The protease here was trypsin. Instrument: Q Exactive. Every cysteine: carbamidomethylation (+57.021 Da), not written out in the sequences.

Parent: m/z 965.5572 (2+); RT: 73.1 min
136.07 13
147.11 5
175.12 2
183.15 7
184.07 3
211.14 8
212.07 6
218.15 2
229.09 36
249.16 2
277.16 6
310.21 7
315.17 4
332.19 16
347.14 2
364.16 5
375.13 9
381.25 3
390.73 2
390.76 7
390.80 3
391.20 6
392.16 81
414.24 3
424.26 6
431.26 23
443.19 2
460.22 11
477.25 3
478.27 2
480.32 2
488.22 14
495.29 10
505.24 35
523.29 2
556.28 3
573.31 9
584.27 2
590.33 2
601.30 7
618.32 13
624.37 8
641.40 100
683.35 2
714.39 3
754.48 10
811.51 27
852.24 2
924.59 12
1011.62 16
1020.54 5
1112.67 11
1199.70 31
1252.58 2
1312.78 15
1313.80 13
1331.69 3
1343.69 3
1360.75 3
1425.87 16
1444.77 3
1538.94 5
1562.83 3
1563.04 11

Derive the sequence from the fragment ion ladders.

The precursor m/z of 965.5572 at charge 2+ translates to a neutral mass of 1929.100 Da.

In the y series, reading runs from the C-terminus and begins at water plus a proton (19.018):
y1 147.11: +128.09 = K
y2 218.15: +71.04 = A
y3 332.19: +114.04 = N
y4 431.26: +99.07 = V
y6 641.40: +210.14 = a gap that fits L/I + P (order open)
y7 754.48: +113.08 = L/I
y8 811.51: +57.03 = G
y9 924.59: +113.08 = L/I
y10 1011.62: +87.03 = S
y11 1112.67: +101.05 = T
y12 1199.70: +87.03 = S
y13 1312.78: +113.08 = L/I
y14 1425.87: +113.09 = L/I
y15 1538.94: +113.07 = L/I
From the last y ion up to MH+: 391.17 = an unresolved gap

In the b series, reading runs from the N-terminus and begins at a proton (1.007):
b2 229.09: +228.08 = a gap that fits M + P, or N + N (order open)
b3 392.16: +163.07 = Y
b4 505.24: +113.08 = L/I
b5 618.32: +113.08 = L/I

Sequence with mass gaps: [228.08]YLLLSTSLGL[210.14]VNAK. Read L as L or I.

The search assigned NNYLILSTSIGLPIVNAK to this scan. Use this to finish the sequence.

NN weighs 228.086, for the gap of 228.08.
PI weighs 210.137, for the gap of 210.14.
Its calculated mass is 1929.094 Da, and the precursor gives 1929.100.

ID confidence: 0.99
Peak assignments: 136.07 = Imm-Y, 147.11 = y1, 183.15 = internal-LP-CO, 211.14 = internal-LP, 212.07 = b2-NH3, 218.15 = y2, 229.09 = b2, 249.16 = internal-YL-CO, 277.16 = internal-YL, 310.21 = internal-PIV, 315.17 = y3-NH3, 332.19 = y3, 364.16 = a3, 375.13 = b3-NH3, 381.25 = internal-IGLP, 391.20 = internal-NYL, 392.16 = b3, 414.24 = y4-NH3, 424.26 = internal-PIVN, 431.26 = y4, 477.25 = a4, 488.22 = b4-NH3, 495.29 = internal-PIVNA, 505.24 = b4, 590.33 = a5, 601.30 = b5-NH3, 618.32 = b5, 624.37 = y6-NH3, 641.40 = y6, 714.39 = b6-NH3, 754.48 = y7, 811.51 = y8, 924.59 = y9, 1011.62 = y10, 1112.67 = y11, 1199.70 = y12, 1312.78 = y13, 1425.87 = y14, 1538.94 = y15